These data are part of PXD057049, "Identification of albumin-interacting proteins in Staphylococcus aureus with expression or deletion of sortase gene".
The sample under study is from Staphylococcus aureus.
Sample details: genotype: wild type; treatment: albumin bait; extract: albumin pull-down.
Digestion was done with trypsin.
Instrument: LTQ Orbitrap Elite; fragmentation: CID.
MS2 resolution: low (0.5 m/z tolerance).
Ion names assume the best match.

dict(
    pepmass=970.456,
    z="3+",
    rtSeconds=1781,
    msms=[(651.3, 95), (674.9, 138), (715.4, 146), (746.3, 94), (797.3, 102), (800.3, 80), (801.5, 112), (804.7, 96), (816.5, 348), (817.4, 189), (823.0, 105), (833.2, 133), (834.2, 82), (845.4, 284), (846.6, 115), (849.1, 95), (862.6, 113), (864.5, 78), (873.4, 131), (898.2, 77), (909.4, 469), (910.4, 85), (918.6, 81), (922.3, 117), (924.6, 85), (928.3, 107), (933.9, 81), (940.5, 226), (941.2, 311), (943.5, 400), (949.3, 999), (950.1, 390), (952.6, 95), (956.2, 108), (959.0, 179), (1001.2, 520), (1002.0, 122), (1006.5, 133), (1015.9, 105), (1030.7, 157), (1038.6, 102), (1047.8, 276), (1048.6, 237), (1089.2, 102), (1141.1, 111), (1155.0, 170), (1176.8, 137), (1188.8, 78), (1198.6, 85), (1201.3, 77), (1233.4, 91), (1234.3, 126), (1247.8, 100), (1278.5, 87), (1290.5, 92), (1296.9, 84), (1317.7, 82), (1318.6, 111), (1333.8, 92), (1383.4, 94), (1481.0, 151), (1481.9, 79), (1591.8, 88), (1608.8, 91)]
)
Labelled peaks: y7 = 816.5; y9 = 1030.7; y12 = 1317.7; y14 = 1608.8; y15++ = 873.4; y17++ = 952.6; y18++ = 1001.2; b7 = 909.4; b8 = 1006.5; b12++ = 715.4; b13++ = 797.3; b16++ = 940.5; b18++ = 1047.8; b21++ = 1233.4; b23+++ = 898.2; y15-H2O++ = 864.5; y17-H2O++ = 943.5; b18-H2O++ = 1038.6; y7 iso1 = 817.4; b7 iso1 = 910.4
Best hit: M(+15.99)RWNPAHPGTHQYATDVDWANINAK
Match probability: 90%
Modifications: oxidation on M1
Theoretical neutral mass: 2908.3463 Da
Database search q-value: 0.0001
Precursor neutral mass: 2908.346 Da
Residues the ladder does not order: M1-H7, G9-T10, A14-D16, V17-D18, W19-N21, I22-N23, A24-K25